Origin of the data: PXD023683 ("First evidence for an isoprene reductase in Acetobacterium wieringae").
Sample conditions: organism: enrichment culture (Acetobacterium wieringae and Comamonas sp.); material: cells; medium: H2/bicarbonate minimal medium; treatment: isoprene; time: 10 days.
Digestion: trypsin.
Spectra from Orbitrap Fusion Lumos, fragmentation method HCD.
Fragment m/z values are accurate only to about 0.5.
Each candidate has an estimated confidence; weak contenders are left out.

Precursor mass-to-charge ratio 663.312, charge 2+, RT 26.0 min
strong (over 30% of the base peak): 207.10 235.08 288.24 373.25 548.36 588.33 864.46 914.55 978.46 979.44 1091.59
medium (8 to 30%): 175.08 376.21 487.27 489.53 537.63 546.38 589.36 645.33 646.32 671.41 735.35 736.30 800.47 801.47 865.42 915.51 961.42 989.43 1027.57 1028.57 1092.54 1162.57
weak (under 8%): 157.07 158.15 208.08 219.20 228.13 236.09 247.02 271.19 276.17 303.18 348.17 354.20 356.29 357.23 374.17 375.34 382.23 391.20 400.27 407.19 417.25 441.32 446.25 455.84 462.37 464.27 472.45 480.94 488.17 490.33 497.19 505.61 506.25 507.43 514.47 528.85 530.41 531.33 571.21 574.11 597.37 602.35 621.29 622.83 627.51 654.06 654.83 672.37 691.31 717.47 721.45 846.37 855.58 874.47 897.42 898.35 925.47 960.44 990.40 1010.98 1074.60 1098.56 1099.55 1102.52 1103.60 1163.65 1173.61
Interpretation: YAINEM[Oxidation]TNPTR (0.99)
Chemical formula: C55H88N16O20S | Calculated mass: 1324.6082 Da | Bond coverage: 10 of 10 | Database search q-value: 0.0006 | Precursor neutral mass: 1324.609 Da
Matched peaks:
y1-NH3: 158.15
y1: 175.08
a2: 207.10
b2: 235.08
y2: 276.17
b3: 348.17
y3-NH3: 356.29
y3: 373.25
y3+i: 374.17
b4: 462.37
y4: 487.27
y4+i: 488.17
y9(2+): 546.38
y5: 588.33
y5+i: 589.36
y6: 735.35
y6+i: 736.30
y7-H2O: 846.37
y7: 864.46
y7+i: 865.42
a8: 925.47
y8-H2O: 960.44
y8-NH3: 961.42
y8: 978.46
y8+i: 979.44
y9-NH3: 1074.60
y9: 1091.59
y9+i: 1092.54
y10: 1162.57
y10+i: 1163.65